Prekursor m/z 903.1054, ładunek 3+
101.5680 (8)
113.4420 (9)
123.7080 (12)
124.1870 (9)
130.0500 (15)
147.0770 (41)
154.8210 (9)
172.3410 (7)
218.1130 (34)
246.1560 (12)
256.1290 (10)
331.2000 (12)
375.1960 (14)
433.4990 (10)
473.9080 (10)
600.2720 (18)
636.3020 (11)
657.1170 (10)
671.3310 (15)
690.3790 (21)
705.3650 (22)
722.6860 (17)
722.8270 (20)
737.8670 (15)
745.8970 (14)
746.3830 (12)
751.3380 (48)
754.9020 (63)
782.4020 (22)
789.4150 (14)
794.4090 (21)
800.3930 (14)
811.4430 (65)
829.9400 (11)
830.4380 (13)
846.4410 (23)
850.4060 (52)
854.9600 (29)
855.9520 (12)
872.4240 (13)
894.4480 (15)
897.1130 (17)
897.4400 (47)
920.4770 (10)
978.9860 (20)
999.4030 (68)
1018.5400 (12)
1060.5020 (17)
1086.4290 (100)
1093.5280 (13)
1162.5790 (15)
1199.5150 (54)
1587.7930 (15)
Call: ISNGGLEEGKPVDLVLSC[Methylthio]VDNFEAR
Conf.: secure
Alternative assignments: none found
Molecular formula: C115H187N31O40S2
Calculated monoisotopic mass: 2706.2993 Da
Precursor error: -1.8 ppm
Share of listed intensity explained: 60%
Backbone bonds with an ion: 11 of 24
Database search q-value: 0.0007
Organism: Homo sapiens
Ions assigned:
101.5680 (8) <?>
113.4420 (9) <?>
123.7080 (12) <?>
124.1870 (9) <?>
130.0500 (15) <?>
147.0770 (41) <?>
154.8210 (9) <?>
172.3410 (7) <?>
218.1130 (34) <?>
246.1560 (12) <y2>
256.1290 (10) <?>
331.2000 (12) <?>
375.1960 (14) <y3>
433.4990 (10) <?>
473.9080 (10) <?>
600.2720 (18) <y10++>
636.3020 (11) <y5>
657.1170 (10) <?>
671.3310 (15) <b7>
690.3790 (21) <?>
705.3650 (22) <b14++>
722.6860 (17) <?>
722.8270 (20) <?>
737.8670 (15) <?>
745.8970 (14) <b15-H2O++>
746.3830 (12) <b15-NH3++>
751.3380 (48) <y6>
754.9020 (63) <b15++>
782.4020 (22) <?>
789.4150 (14) <?>
794.4090 (21) <?>
800.3930 (14) <?>
811.4430 (65) <b16++>
829.9400 (11) <?>
830.4380 (13) <?>
846.4410 (23) <b17-NH3++>
850.4060 (52) <y7>
854.9600 (29) <b17++>
855.9520 (12) <?>
872.4240 (13) <?>
894.4480 (15) <?>
897.1130 (17) <p-H2O+++>
897.4400 (47) <p-NH3+++>
920.4770 (10) <?>
978.9860 (20) <b19++>
999.4030 (68) <y8>
1018.5400 (12) <?>
1060.5020 (17) <?>
1086.4290 (100) <y9>
1093.5280 (13) <b21++>
1162.5790 (15) <?>
1199.5150 (54) <y10>
1587.7930 (15) <?>

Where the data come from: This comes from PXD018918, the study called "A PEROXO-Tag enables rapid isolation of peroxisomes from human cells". Source organism: Homo sapiens. Experimental condition: strain: HEK293T; material: whole-cell lysate; extract: none (whole-cell digest); pool: Control-PEROXO and HA-PEROXO cells combined, high pH fractionated. The protein sample was treated with trypsin for digestion. Instrument for these spectra: Q Exactive HF-X.